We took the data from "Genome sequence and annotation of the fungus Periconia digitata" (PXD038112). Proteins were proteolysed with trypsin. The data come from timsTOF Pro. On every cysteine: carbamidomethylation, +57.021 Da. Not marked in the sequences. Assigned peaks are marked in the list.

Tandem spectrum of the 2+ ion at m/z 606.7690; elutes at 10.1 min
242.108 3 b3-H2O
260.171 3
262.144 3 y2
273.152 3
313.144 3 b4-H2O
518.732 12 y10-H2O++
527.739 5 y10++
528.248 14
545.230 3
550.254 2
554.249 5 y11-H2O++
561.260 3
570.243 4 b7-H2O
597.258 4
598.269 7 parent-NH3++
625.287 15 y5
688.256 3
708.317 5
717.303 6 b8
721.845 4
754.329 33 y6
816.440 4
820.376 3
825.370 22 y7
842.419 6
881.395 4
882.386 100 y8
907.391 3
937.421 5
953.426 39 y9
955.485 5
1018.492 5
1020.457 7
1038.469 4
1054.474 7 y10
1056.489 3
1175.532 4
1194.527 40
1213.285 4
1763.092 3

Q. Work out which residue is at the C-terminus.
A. Arginine, R.

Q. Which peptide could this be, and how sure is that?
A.
* SATAGAEEYASR [0.99]